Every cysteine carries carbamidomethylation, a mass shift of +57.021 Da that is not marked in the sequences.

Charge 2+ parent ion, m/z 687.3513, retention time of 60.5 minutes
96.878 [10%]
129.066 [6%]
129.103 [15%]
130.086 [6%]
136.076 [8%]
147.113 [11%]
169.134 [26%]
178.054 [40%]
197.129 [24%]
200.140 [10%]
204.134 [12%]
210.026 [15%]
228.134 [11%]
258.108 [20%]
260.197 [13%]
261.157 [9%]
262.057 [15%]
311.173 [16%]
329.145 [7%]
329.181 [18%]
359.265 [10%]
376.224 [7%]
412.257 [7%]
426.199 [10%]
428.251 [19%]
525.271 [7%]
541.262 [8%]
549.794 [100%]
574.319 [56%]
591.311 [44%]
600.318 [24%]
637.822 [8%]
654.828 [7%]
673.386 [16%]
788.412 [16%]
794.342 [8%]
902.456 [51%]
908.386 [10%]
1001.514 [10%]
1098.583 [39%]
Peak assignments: 549.794: y11²⁺ | 574.319: y6 | 902.456: y9 | 591.311: y12-H2O²⁺ | 1098.583: y11 | 169.134: internal PV-CO | 197.129: internal PV | 600.318: y12²⁺ | 258.108: b3-H2O | 311.173: internal PVN | 788.412: y8 | 673.386: y7 | 129.103: y1-H2O | 204.134: y2 | 147.113: y1 | 1001.514: y10 | 426.199: internal PVND | 329.145: internal VND | 376.224: y4 | 130.086: y1-NH3 | 129.066: internal AG
Call: SSTPVNDVPTTAGK - 99%
Mods: none; Calculated mass: 1372.6834 Da; Backbone bonds with an ion: 10 of 13; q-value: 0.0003; Taxon: Saccharomyces cerevisiae; Residues whose order the peaks leave open: P9-T10, T11-A12

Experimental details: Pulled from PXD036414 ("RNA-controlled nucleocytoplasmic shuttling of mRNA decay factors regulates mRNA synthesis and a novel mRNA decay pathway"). Derived from Saccharomyces cerevisiae. The protease here was trypsin. Data were collected with HCD fragmentation on Q Exactive.